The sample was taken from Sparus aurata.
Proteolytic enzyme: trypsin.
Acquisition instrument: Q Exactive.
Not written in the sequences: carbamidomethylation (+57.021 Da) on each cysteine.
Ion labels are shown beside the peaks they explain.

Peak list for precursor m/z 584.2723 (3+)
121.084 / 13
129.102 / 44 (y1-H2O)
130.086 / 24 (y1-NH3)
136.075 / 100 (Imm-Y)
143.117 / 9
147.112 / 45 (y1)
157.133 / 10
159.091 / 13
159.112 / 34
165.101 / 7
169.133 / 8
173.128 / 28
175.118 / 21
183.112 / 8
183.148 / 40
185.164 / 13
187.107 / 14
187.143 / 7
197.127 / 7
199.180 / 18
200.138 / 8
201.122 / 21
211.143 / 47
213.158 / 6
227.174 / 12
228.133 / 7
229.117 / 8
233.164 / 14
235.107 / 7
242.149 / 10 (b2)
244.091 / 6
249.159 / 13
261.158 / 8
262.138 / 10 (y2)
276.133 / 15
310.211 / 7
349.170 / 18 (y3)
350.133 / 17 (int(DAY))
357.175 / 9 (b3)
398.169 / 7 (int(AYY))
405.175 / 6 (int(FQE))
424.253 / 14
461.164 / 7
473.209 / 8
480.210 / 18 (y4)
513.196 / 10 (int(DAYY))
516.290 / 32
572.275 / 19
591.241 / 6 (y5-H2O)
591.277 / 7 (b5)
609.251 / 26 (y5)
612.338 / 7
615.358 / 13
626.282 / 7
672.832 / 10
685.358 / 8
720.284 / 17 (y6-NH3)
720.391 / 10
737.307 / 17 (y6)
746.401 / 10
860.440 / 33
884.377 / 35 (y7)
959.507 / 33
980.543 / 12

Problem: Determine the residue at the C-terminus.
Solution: K, that is, lysine.

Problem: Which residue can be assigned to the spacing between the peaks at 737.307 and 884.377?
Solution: A gap of 147.070 fits phenylalanine (F), residue mass 147.068.

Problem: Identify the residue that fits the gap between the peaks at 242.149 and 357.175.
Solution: The interval measures 115.026 and matches aspartate (D), residue mass 115.027.

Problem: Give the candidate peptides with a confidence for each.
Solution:
1. LQDAYYIFQEMSDK (99%)

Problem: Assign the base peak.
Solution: m/z 136.075 is assigned as Imm-Y, that is, the immonium ion of tyrosine.

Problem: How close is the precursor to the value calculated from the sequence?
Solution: The calculated m/z equals 584.2713; accordingly, the error equals +1.8 ppm.

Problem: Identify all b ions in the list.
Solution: b2, b3 and b5.

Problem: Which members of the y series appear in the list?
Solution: y1, y2, y3, y4, y5, y6 and y7.